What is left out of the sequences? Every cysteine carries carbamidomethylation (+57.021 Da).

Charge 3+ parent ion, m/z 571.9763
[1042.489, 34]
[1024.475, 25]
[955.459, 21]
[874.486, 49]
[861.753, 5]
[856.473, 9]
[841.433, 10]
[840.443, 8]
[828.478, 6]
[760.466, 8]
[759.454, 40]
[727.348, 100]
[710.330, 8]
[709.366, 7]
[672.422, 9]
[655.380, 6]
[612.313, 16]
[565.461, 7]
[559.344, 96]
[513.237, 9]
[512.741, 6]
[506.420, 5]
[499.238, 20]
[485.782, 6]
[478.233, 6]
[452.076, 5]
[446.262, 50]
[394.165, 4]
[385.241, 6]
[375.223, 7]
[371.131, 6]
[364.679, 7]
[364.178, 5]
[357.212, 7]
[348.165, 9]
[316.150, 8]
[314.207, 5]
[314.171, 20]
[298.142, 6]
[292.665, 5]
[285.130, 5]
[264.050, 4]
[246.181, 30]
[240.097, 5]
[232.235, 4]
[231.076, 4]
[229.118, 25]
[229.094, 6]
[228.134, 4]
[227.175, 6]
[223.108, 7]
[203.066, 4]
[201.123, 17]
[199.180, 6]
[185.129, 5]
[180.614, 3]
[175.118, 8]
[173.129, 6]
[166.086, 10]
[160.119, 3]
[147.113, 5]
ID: NNRNLDLDSIIAEVK
ID confidence: confident
Formula: C72H124N22O26 | Explained intensity: 83% | Neutral mass: 1712.907 Da
Identified fragments:
mz,ion
147.113,y(1)
173.129,int. SI-CO
185.129,int. IA
199.180,int. II-CO
201.123,int. SI
203.066,int. DS
227.175,int. II
228.134,int. NL
229.094,b(2)
229.118,int. LD
246.181,y(2)
298.142,int. LDS-H2O
314.171,int. IAE
314.207,int. SII
316.150,int. LDS
357.212,y(3)-H2O
364.178,b(6)++
375.223,y(3)
385.241,int. SIIA
446.262,y(4)
478.233,b(8)++
485.782,y(9)-NH3++
499.238,b(4)
512.741,b(9)-H2O++
513.237,b(9)-NH3++
559.344,y(5)
612.313,b(5)
672.422,y(6)
710.330,b(6)-NH3
727.348,b(6)
759.454,y(7)
840.443,b(7)
856.473,y(8)-H2O
874.486,y(8)
955.459,b(8)
1024.475,b(9)-H2O
1042.489,b(9)

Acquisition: Taxon: Homo sapiens. Recorded for this sample: run type: fraction series; strain: Jurkat; material: cell lysate; extract: ubiquitinated peptides (COFRADIC enrichment); method: Q Exactive. Spectra were acquired by HCD fragmentation.